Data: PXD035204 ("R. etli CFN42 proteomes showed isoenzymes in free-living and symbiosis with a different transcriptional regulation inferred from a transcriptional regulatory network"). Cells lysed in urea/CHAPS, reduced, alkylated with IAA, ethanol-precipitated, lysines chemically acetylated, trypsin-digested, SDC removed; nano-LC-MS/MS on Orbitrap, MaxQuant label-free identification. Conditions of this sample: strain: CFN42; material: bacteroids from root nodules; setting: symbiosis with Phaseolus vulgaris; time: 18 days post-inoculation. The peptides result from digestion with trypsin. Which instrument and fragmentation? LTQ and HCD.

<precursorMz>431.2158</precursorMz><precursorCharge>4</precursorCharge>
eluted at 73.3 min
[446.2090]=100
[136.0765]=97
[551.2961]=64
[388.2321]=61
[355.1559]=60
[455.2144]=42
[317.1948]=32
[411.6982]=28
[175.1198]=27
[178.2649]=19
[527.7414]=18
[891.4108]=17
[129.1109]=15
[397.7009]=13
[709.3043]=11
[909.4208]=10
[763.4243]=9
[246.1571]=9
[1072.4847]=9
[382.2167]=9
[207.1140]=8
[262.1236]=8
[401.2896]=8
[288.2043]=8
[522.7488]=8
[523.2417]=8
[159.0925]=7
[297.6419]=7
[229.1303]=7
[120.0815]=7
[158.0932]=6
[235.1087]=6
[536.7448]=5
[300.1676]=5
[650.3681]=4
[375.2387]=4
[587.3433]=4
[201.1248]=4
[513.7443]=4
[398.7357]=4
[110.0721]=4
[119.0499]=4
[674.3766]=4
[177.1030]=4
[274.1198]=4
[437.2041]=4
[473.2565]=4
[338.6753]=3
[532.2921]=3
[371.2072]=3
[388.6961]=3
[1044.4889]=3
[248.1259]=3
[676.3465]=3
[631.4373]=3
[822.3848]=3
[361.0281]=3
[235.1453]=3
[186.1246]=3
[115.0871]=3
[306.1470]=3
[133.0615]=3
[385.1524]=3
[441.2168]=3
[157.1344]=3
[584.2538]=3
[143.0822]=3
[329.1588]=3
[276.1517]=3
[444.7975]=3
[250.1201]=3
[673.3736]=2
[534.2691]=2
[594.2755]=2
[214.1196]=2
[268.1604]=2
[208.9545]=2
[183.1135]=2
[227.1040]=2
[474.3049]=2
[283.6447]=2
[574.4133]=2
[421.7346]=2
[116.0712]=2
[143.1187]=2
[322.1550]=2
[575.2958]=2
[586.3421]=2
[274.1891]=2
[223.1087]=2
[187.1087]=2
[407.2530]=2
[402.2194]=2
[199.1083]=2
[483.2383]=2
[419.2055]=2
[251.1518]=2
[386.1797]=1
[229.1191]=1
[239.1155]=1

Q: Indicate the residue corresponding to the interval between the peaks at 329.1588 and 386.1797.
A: The interval measures 57.0209 and matches glycine (G), residue mass 57.0215.

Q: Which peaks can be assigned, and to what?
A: 175.1198 [y(1) +R]; 246.1571 [y(2) +A]; 317.1948 [y(3) +A]; 388.2321 [y(4) +A]; 551.2961 [y(5) +Y]; 276.1517 [y(5) 2+]; 650.3681 [y(6) +V]; 329.1588 [b(3) +RGD]; 386.1797 [b(4) +G]; 523.2417 [b(5) +H]; 262.1236 [b(5) 2+]; 594.2755 [b(6) +A]; 297.6419 [b(6) 2+]; 709.3043 [b(7) +D]; 355.1559 [b(7) 2+]; 822.3848 [b(8) +L]; 411.6982 [b(8) 2+]; 909.4208 [b(9) +S]; 455.2144 [b(9) 2+]; 1072.4847 [b(10) +Y]; 536.7448 [b(10) 2+]; 158.0932 [y(1)-NH3]; 229.1303 [y(2)-NH3]; 300.1676 [y(3)-NH3]; 371.2072 [y(4)-NH3]; 534.2691 [y(5)-NH3]; 891.4108 [b(9)-H2O]; 446.2090 [b(9)-H2O 2+]; 527.7414 [b(10)-H2O 2+]; 1044.4889 [a(10)]; 115.0871 [internal AA-CO]; 143.0822 [internal AA]; 183.1135 [internal LS-H2O]; 201.1248 [internal LS]; 207.1140 [internal YA-CO]; 214.1196 [internal AAA]; 229.1191 [internal DL]; 235.1087 [internal YA]; 306.1470 [internal YAA]; 110.0721 [Imm-H]; 136.0765 [Imm-Y]

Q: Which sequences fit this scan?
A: RGDGHADLSYVYAAAR
Match confidence: 99%
Runners-up: -

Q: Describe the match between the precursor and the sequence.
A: Compared with the calculated m/z (431.2143), the error amounts to +3.5 ppm.

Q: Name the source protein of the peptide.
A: UDP-glucose 6-dehydrogenase (rkpK, Q2K584), residues 86 to 101.